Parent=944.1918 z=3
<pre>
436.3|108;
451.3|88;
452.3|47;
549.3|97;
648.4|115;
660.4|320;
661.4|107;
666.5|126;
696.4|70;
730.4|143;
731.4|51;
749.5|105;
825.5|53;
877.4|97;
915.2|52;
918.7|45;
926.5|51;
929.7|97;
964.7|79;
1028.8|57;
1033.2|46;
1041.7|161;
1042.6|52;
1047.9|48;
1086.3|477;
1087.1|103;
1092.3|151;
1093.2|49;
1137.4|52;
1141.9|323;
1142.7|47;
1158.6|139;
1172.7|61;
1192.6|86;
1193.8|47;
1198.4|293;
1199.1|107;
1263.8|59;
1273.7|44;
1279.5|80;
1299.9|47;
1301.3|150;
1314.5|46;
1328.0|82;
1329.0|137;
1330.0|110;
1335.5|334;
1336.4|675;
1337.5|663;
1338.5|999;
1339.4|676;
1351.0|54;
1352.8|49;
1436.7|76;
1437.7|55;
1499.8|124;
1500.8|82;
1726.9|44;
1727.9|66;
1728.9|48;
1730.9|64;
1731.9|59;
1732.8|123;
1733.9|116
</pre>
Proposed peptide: [+304.2071]-MIVTPQSNRPVMGIVQDTLTAVR
Confidence in the match: 99%
Formula: C116[13C]7H213N33[15N]2O36S2
Calculated mass: 2829.5529 Da
Intensity explained: 35%
Bonds covered: 12 of 22
Protein match: DNA-directed RNA polymerase II subunit RPB1 (POLR2A, P24928)
Location: 524-546
Precursor neutral mass: 2829.554 Da
Stretches of unproven order: P5-R9, P10-M12, G13-I14, T18-A21
Fragment annotation: 436.3 [b1+], 549.3 [b2+], 648.4 [b3+], 660.4 [y6+], 661.4 [y6+ isotope], 666.5 [b9++], 749.5 [b4+], 915.2 [b14++], 964.7 [b15++], 1028.8 [b16++], 1041.7 [y19++], 1086.3 [b17++], 1092.3 [y20++], 1141.9 [y21++], 1158.6 [b8-NH3+], 1172.7 [y11+], 1198.4 [y22++], 1279.5 [b21++], 1329.0 [b22++], 1499.8 [y14+], 1500.8 [y14+ isotope]

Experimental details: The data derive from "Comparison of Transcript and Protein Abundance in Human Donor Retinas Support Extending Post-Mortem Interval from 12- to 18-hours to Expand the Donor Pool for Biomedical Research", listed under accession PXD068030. Source species: Homo sapiens. Sample conditions: material: retina (macular punch inferior to fovea); mixed in multiplex: post-mortem interval 12 h and 18 h, 7 donors; fraction: high pH fraction 32% acetonitrile. For digestion, trypsin was used. Fragmentation: CID; instrument: Orbitrap Eclipse. Fragments were measured at unit resolution, so match them within 0.5 m/z.